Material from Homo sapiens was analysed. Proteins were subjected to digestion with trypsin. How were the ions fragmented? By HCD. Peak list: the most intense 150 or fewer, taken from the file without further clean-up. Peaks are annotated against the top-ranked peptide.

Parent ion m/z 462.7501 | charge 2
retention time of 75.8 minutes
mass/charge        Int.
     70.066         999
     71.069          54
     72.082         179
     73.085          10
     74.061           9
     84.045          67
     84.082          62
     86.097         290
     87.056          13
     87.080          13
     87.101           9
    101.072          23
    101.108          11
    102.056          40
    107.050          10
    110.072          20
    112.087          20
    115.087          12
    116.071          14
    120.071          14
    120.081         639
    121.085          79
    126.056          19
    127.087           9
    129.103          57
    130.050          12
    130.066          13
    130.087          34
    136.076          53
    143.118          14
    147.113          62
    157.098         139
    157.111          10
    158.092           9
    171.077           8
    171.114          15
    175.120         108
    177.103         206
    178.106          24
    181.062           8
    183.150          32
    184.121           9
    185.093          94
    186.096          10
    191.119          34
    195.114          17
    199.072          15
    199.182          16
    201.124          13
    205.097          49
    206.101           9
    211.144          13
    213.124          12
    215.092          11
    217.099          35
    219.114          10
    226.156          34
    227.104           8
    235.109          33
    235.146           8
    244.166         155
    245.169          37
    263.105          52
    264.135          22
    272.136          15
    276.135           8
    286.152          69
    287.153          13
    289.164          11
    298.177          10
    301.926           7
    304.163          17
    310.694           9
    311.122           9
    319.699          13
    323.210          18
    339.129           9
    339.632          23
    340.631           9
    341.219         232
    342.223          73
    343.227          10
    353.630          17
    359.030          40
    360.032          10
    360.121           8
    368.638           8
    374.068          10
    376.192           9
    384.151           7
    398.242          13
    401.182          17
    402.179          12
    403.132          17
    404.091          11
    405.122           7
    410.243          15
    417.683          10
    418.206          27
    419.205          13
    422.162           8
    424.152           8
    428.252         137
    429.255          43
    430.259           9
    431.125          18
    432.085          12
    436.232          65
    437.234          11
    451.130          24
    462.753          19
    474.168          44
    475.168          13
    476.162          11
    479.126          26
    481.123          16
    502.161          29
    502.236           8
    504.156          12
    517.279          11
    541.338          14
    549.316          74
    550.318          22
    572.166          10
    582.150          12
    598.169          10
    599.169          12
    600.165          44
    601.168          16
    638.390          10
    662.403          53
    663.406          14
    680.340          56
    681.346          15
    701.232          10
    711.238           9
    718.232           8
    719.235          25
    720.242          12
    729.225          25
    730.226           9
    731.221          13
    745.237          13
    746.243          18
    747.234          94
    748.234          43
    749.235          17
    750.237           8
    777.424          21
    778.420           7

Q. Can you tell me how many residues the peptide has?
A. It contains 7 residues.

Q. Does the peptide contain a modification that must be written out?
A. The answer is no.

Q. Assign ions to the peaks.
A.
175.120 y1
289.164 y2
436.232 y3
549.316 y4
662.403 y5
777.424 y6
263.105 b2
376.192 b3
158.092 y1-NH3
272.136 y2-NH3
235.109 a2
462.753 p++
86.097 immonium L/I
87.056 immonium N
112.087 immonium R-NH3
120.081 immonium F
87.101 immonium L/I isotope
121.085 immonium F isotope
437.234 y3 isotope
550.318 y4 isotope
663.406 y5 isotope

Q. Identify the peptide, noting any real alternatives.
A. FDILFNR (secure)

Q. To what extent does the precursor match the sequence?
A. The theoretical value, m/z 462.7505, yields a relative error of -0.9 ppm.